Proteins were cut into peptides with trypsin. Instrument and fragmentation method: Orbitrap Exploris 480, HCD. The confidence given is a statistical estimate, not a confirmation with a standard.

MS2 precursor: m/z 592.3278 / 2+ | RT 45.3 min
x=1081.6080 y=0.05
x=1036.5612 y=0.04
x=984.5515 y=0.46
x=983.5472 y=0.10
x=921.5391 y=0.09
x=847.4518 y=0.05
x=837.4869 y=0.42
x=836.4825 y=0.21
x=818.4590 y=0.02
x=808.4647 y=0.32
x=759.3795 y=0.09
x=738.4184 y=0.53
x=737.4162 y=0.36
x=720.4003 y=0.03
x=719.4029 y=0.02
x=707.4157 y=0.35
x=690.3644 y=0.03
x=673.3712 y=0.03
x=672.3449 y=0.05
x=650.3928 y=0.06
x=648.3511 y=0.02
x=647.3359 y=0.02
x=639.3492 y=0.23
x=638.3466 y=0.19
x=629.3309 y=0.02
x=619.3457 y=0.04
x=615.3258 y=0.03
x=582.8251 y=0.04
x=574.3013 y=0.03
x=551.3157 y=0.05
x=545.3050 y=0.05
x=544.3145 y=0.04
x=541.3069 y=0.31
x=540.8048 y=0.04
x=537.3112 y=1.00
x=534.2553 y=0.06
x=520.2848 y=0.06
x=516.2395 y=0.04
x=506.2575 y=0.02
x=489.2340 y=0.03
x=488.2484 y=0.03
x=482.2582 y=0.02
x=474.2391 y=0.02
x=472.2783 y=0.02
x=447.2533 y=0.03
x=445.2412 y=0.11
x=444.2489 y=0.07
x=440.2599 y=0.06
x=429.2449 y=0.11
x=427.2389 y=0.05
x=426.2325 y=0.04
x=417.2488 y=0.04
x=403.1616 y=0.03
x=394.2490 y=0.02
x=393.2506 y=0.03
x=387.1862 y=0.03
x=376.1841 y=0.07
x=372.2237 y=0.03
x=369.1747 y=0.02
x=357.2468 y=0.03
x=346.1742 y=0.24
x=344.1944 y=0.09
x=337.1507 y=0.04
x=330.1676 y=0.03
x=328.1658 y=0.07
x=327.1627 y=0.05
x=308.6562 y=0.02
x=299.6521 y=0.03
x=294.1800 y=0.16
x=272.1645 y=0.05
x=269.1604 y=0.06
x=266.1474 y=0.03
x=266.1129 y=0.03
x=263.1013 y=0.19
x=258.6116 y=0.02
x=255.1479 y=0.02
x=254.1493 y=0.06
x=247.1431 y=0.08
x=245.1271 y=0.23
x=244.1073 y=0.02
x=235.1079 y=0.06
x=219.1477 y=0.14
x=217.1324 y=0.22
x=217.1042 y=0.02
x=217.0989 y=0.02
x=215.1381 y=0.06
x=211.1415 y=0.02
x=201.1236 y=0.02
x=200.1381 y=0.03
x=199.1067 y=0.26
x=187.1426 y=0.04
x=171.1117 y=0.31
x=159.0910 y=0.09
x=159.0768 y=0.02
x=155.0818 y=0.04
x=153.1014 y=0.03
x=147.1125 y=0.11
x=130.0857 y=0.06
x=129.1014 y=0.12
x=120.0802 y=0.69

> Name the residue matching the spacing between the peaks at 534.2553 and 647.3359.
Peak-to-peak difference 113.0806; matches leucine or isoleucine (L/I), residue mass 113.0841.

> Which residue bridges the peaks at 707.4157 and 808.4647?
The two peaks differ by 101.0490; this matches threonine (T), residue mass 101.0477.

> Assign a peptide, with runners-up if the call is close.
FDLTGLPPAPR
ID confidence: 0.99

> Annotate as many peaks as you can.
120.0802 imm F; 235.1079 a2; 255.1479 y2-NH3; 263.1013 b2; 266.1474 int. PPA; 269.1604 y5++; 376.1841 b3; 387.1862 int. DLTG; 440.2599 y4; 506.2575 a5; 516.2395 b5-H2O; 520.2848 y5-NH3; 534.2553 b5; 537.3112 y5; 619.3457 a6; 629.3309 b6-H2O; 647.3359 b6; 650.3928 y6; 707.4157 y7; 808.4647 y8; 921.5391 y9; 1036.5612 y10